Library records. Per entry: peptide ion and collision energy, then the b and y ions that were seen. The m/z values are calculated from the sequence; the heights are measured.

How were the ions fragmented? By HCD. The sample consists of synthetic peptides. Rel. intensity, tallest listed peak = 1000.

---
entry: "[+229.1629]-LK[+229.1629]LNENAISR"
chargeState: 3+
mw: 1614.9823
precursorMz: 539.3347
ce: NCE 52
mz: [175.1190, 262.1510, 343.2543, 350.7597, 375.2350, 407.3018, 446.2722, 464.3232, 528.8445, 560.3151, 585.8660, 689.3577, 803.4006, 916.4847]
intensity: [1000, 270, 510, 350, 110, 210, 490, 540, 420, 230, 340, 80, 60, 80]
ion: ["y1", "y2", "b1", "b2^2", "y3", "b3^2", "y4", "b4^2", "b5^2", "y5", "b6^2", "y6", "y7", "y8"]

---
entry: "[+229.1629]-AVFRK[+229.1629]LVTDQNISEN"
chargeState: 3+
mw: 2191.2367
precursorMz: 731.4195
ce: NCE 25
mz: [133.0608, 262.1034, 349.1354, 462.2195, 636.9315, 704.3210, 744.9688, 808.9980, 866.0195, 922.5615, 966.0776, 1030.5989]
intensity: [221, 73, 176, 29, 73, 176, 1000, 29, 265, 368, 191, 132]
ion: ["y1", "y2", "y3", "y4", "b7^2", "y6", "b9^2", "b10^2", "b11^2", "b12^2", "b13^2", "b14^2"]

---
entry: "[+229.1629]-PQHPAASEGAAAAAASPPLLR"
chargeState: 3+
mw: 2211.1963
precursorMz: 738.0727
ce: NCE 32
mz: [175.1190, 288.2030, 296.6739, 298.2000, 345.2003, 380.7188, 416.2374, 455.2816, 459.7534, 498.3398, 524.2747, 552.7854, 588.3040, 592.3405, 595.3926, 623.8225, 659.3411, 682.4246, 694.8596, 730.3782, 753.4617, 760.4304, 765.8967, 824.4988, 831.4675, 895.5359, 918.4995, 966.5731, 1037.6102, 1047.5421, 1104.5636, 1108.6473, 1165.6688, 1175.6007, 1294.7114, 1381.7434]
intensity: [90, 20, 50, 40, 50, 250, 250, 70, 140, 40, 190, 810, 1000, 420, 360, 900, 500, 300, 230, 80, 340, 50, 20, 320, 60, 290, 10, 190, 100, 20, 20, 20, 50, 20, 10, 10]
ion: ["y1", "y2", "b3^2", "y5^2", "b4^2", "b5^2", "b6^2", "b2", "b7^2", "y4", "b8^2", "b9^2", "b10^2", "b3", "y5", "b11^2", "b12^2", "y6", "b13^2", "b14^2", "y7", "b5", "b15^2", "y8", "b6", "y9", "b7", "y10", "y11", "b8", "b9", "y12", "y13", "b10", "y14", "y15"]